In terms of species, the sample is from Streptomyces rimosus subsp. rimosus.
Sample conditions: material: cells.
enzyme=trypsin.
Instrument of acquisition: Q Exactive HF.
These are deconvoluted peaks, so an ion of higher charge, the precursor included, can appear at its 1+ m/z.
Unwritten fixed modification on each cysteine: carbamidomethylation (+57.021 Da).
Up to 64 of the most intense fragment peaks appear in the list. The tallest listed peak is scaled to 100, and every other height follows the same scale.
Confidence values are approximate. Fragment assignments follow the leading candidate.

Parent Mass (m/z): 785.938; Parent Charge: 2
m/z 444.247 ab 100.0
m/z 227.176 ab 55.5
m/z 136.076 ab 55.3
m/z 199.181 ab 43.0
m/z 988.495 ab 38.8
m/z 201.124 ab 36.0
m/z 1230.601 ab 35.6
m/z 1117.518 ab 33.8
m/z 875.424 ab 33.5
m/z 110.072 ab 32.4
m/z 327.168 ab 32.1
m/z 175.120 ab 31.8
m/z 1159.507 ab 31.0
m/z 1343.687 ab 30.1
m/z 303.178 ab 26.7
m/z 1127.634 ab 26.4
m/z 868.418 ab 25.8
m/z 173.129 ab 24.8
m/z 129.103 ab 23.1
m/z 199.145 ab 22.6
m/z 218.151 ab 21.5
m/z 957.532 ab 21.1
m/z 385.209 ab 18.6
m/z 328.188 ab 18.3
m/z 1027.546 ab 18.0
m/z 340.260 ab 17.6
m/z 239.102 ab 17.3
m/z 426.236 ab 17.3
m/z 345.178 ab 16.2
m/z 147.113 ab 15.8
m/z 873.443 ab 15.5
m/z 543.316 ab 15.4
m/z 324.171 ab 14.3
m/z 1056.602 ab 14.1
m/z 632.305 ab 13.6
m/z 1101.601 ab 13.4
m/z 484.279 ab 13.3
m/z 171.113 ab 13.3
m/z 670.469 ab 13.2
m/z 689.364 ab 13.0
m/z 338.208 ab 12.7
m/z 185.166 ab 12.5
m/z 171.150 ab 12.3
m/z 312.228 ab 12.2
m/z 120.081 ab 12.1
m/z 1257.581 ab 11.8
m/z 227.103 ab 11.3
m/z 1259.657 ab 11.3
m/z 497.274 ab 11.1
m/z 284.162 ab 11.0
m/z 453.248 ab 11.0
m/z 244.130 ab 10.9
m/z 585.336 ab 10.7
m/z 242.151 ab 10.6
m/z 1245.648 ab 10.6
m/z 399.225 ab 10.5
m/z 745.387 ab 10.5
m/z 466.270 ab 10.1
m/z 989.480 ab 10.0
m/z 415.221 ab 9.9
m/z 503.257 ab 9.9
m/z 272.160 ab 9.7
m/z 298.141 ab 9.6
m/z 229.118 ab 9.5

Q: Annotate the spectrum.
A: {"y(1)-H2O": 129.10, "y(1)": 147.11, "y(2)-NH3": 201.12, "y(2)": 218.15, "b(3)": 244.13, "int(TVA)": 272.16, "int(PEA)": 298.14, "int(IVV)": 312.23, "b(4)-H2O": 327.17, "int(DIV)": 328.19, "b(4)": 345.18, "int(VSDI)": 415.22, "b(5)-H2O": 426.24, "b(5)": 444.25, "b(6)-H2O": 497.27, "y(5)": 543.32, "y(9)": 957.53, "y(10)": 1056.60, "b(12)": 1127.63}

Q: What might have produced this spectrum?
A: SGVTVAVSDIVVPEAK
Posterior probability: 99%

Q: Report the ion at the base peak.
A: The ion at m/z 444.247 is b(5), corresponding to the first 5 residues (SGVTV), charge 1+.

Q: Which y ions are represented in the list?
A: y1, y2, y5, y9 and y10.

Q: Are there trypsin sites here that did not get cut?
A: None.

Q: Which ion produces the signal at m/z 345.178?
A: m/z 345.178 is b(4): the first 4 residues (SGVT), charge 1+.